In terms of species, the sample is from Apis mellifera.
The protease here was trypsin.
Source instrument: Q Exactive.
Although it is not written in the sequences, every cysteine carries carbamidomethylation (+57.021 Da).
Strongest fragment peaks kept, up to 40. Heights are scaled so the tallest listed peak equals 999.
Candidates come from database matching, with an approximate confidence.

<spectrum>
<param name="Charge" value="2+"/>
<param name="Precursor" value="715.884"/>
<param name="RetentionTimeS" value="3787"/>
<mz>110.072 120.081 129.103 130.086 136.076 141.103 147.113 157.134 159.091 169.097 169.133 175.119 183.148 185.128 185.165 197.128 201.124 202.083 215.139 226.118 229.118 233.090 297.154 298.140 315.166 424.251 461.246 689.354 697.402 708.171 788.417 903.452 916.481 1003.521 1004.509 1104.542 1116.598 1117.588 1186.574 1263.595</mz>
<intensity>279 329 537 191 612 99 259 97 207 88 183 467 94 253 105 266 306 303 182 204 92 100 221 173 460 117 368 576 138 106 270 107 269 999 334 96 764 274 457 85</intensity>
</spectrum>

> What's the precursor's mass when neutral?
Neutral mass: 1429.753 Da; formula: (m/z − 1.00728) × 2.

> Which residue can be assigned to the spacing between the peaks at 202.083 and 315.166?
The match is leucine or isoleucine (L/I): gap 113.083, residue mass 113.084.

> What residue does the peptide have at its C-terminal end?
Arginine, symbol R.

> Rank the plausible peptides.
NSILSQVLDQSAR (prob. 0.99)

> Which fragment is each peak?
175.12 y1 +R; 461.25 y4 +QSA; 689.35 y6 +LD; 788.42 y7 +V; 916.48 y8 +Q; 1003.52 y9 +S; 1116.60 y10 +L; 202.08 b2 +NS; 315.17 b3 +I; 297.15 b3-H2O; 298.14 b3-NH3; 201.12 internal SI; 229.12 internal LD

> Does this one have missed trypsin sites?
No.

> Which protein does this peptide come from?
Programmed cell death protein 5 (551586, A0A7M7TFV8), residues 44 to 56.